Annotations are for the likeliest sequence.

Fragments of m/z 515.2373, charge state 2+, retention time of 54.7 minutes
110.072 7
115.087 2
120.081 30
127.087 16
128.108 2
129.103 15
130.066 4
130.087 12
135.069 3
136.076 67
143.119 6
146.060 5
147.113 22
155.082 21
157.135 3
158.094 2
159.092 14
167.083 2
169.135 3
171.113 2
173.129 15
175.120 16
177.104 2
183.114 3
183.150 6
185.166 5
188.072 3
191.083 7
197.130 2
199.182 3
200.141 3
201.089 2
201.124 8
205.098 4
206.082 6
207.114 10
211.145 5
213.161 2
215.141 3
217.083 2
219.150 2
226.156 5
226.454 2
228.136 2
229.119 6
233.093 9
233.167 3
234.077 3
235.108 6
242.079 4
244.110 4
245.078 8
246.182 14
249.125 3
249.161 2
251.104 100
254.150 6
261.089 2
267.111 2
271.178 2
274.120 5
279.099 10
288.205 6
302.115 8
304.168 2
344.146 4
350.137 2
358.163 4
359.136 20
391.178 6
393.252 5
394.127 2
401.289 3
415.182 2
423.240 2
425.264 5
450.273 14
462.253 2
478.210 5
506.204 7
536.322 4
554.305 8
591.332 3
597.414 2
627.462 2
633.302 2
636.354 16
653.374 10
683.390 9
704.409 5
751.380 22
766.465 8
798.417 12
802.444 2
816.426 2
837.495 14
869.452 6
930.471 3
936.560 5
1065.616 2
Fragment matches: a2 = 251.104; immonium Y = 136.076; immonium F = 120.081; y1 = 147.113; y6 = 751.380; internal-DWG = 359.136; y5 = 636.354; y1-H2O = 129.103; y4 = 450.273; immonium W = 159.092; y2 = 246.182; y1-NH3 = 130.087; b2 = 279.099; internal-DW = 302.115; internal-DWGF = 506.204; internal-WGF = 391.178; internal-DW-CO = 274.120; y3 = 393.252; internal-WG = 244.110; internal-GF = 205.098; b2-H2O = 261.089; internal-GF-CO = 177.104; internal-GFV = 304.168; b3 = 394.127
Sequence: DYDWGFVK
Confidence in the match: very high
Modified residues: none
Formula: C50H64N10O14
Matched intensity: 52%
Order taken from the database: D1-Y2

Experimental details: Digest: trypsin. Fragmentation mode: HCD.